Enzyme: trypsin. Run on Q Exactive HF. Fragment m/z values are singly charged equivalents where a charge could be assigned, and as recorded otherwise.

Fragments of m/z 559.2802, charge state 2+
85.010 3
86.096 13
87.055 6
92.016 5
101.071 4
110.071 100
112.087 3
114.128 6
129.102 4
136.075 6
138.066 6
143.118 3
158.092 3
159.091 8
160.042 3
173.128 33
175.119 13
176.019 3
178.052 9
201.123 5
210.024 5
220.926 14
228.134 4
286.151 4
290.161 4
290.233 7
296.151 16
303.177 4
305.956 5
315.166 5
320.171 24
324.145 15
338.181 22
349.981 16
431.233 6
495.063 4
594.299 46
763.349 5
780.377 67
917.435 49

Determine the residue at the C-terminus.
Arginine, i.e. R.

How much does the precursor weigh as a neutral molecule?
The m/z less the proton mass (1.00728), all multiplied by 2, is 1116.546 Da.

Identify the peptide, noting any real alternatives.
SIHWYQQR
Estimated probability: 99%

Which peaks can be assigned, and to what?
y1 +R 175.119; y2 +Q 303.177; y3 +Q 431.233; y4 +Y 594.299; y5 +W 780.377; y6 +H 917.435; b2 +SI 201.123; b3 +H 338.181; y1-NH3 158.092; y2-NH3 286.151; y5-NH3 763.349; b3-H2O 320.171; a2 173.128; internal HW-CO 296.151; internal HW 324.145; Imm-L/I 86.096; Imm-Q 101.071; Imm-H 110.071; Imm-R-NH3 112.087; Imm-Y 136.075; Imm-W 159.091

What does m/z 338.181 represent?
m/z 338.181 is identified as b3, representing the first 3 residues (SIH), charge 1+.

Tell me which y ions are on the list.
y1, y2, y3, y4, y5 and y6.